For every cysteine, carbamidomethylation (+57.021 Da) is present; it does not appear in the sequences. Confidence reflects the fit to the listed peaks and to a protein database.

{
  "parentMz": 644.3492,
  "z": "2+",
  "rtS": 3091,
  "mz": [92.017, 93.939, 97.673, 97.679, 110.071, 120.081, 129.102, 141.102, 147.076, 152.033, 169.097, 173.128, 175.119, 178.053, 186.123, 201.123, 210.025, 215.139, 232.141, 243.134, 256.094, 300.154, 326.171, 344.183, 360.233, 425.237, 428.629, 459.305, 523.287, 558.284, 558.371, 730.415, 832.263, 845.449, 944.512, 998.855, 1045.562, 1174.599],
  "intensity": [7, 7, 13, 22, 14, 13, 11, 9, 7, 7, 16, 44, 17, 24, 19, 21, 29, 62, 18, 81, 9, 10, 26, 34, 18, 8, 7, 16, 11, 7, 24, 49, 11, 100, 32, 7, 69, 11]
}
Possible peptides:
  IETVDGDVVKGR (99%)
Modified residues: none; Elemental formula: C54H94N16O20; Calculated mass: 1286.6830 Da; Precursor error: +0.6 ppm; Explained intensity: 75%; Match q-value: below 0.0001; From protein: Uncharacterized protein (LtaPh_2005600, A0A640KEI6); Species: Leishmania tarentolae; Measured neutral mass: 1286.684 Da; Order not shown by the fragments: G6-D7
Interpreted peaks:
y(1) 175.119
y(2) 232.141
y(3) 360.233
y(4) 459.305
y(5) 558.371
y(7) 730.415
y(8) 845.449
y(9) 944.512
y(10) 1045.562
y(10) 2+ 523.287
y(11) 1174.599
b(2) 243.134
b(3) 344.183
b(5) 558.284
b(3)-H2O 326.171
b(4)-H2O 425.237
a(2) 215.139
internal TV-CO 173.128
internal KG 186.123
internal TV 201.123

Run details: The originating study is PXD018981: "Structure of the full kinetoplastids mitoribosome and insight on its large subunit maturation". Species in the dataset: Leishmania tarentolae and Trypanosoma cruzi cruzi. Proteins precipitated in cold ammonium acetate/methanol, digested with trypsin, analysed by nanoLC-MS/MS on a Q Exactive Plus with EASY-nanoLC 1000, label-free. The protease here was trypsin. Fragmentation technique: HCD.